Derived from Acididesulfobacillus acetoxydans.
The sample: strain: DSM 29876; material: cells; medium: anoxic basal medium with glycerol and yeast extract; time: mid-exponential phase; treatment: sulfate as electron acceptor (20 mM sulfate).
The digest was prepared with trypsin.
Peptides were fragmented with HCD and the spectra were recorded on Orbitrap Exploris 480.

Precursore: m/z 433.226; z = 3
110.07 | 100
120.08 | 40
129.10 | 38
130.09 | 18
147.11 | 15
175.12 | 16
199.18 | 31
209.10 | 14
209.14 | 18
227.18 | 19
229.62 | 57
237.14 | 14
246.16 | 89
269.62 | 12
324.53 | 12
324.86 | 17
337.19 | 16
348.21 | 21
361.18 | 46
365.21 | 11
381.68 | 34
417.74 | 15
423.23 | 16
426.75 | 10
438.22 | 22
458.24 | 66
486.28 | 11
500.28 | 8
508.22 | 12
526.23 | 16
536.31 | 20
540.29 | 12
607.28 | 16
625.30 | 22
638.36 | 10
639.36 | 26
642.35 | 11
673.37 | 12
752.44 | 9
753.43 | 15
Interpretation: HVDSSVHLFEK, 0.99
Bonds covered: 6 of 10 | Taxon: Acididesulfobacillus acetoxydans | Measured neutral mass: 1296.656 Da
Ions assigned: 147.11 -> y1; 423.23 -> y3; 536.31 -> y4; 673.37 -> y5; 337.19 -> y5(2+); 237.14 -> b2; 526.23 -> b5; 625.30 -> b6; 381.68 -> b7(2+); 438.22 -> b8(2+); 129.10 -> y1-18; 130.09 -> y1-17; 508.22 -> b5-18; 607.28 -> b6-18; 209.14 -> a2; 110.07 -> imm H; 120.08 -> imm F